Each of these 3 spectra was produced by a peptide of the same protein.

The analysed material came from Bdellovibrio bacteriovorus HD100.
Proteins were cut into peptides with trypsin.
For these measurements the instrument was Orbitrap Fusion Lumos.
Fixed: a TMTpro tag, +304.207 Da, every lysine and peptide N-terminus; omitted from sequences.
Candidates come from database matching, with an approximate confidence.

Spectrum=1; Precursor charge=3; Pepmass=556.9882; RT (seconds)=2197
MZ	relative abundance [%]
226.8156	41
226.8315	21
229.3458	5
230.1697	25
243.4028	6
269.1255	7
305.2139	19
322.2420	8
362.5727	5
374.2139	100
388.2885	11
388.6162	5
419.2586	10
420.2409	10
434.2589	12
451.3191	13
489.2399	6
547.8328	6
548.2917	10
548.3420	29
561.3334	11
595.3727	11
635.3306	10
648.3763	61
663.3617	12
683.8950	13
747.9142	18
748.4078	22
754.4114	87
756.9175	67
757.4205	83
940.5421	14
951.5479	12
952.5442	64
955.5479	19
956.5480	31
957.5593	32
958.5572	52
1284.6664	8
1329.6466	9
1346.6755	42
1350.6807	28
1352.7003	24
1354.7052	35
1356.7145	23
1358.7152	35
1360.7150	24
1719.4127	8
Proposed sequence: NESLKDAQR
Estimated probability: 99%
Assignments: intact tag 305.2139; y3 374.2139; b1 419.2586; y4 489.2399; b2 548.2917; y7(2+) 561.3334; b3 635.3306; b6(2+) 648.3763; b7(2+) 683.8950; b8(2+) 747.9142; b4 748.4078

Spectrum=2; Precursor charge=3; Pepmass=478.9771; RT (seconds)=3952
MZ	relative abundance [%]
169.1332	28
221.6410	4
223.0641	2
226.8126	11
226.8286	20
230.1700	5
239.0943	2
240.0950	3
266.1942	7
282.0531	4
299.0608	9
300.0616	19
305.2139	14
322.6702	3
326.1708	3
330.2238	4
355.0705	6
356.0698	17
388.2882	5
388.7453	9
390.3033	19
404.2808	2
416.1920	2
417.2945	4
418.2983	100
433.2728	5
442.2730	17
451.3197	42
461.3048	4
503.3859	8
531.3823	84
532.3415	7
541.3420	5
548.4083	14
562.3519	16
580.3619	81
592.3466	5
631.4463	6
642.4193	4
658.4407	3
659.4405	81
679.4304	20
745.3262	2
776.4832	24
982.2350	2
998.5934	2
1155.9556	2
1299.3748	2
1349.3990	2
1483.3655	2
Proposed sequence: LLQPVEK
Estimated probability: 99%
Assignments: intact tag 305.2139; int(PVE) 326.1708; y4(2+) 388.7453; a1 390.3033; b1 418.2983; y1 451.3197; a2 503.3859; b2 531.3823; y2-H2O 562.3519; y2 580.3619; a3 631.4463; b3-NH3 642.4193; b3 659.4405; y3 679.4304; y4 776.4832

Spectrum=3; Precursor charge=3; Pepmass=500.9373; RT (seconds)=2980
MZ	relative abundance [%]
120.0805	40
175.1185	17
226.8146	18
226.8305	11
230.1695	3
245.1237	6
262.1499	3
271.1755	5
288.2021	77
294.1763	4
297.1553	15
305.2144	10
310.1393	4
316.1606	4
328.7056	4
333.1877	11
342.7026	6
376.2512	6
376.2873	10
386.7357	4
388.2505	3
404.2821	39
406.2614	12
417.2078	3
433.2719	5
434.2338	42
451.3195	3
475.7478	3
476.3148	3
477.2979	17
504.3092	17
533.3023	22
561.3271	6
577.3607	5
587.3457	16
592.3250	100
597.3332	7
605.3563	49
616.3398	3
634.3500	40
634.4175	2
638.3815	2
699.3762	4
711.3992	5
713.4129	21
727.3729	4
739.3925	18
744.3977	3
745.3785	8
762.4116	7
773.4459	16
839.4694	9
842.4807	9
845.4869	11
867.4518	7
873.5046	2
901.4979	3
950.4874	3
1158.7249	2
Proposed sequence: TADFQTVTASR
Estimated probability: 99%
Assignments: imm. F 120.0805; y1 175.1185; y2-NH3 245.1237; y2 262.1499; intact tag 305.2144; y3-NH3 316.1606; y3 333.1877; b1 406.2614; y4-NH3 417.2078; y4 434.2338; b2 477.2979; y5 533.3023; b3 592.3250; y6-H2O 616.3398; y6 634.3500; a4 711.3992; b4 739.3925; y7-H2O 744.3977; y7-NH3 745.3785; y7 762.4116; b5 867.4518; b6-H2O 950.4874

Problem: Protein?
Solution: FecR protein domain-containing protein (Bd3031, Q6MIW4).

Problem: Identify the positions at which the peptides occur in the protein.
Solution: LLQPVEK (226-232), TADFQTVTASR (661-671), NESLKDAQR (852-860).

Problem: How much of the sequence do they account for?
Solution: 27 of 1000 amino acid residues (3%).